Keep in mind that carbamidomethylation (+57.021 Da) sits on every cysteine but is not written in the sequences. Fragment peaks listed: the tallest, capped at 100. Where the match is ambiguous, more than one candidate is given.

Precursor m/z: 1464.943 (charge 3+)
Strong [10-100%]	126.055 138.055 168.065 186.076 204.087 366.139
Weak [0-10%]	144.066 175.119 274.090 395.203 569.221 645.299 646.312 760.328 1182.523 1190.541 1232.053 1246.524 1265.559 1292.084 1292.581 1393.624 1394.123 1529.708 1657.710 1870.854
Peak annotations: 138.055 -> ox HexNAc fragment; 144.066 -> ox HexNAc fragment; 168.065 -> ox HexNAc-2H2O; 175.119 -> y_1+; 186.076 -> ox HexNAc-H2O; 204.087 -> ox HexNAc; 366.139 -> ox HexHexNAc; 395.203 -> y_3+; 645.299 -> y_5+; 760.328 -> y_6+; 1190.541 -> Y0++; 1246.524 -> y_11+; 1292.084 -> Y1++; 1292.581 -> Y1++ M+1; 1393.624 -> Y2++
Peptide: FKLDWLGNCSGLNDDSYGYR plus an N-glycan near 2013 Da; its composition is open
How sure: 90%
Not ruled out: n/a
Neutral mass: 4391.807 Da

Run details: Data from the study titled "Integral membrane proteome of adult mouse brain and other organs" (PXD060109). Source species: Mus musculus. Conditions of this sample: genotype: wild type; material: forebrain; extract: integral membrane fraction (carbonate-extracted); time: adult. Protease used: trypsin.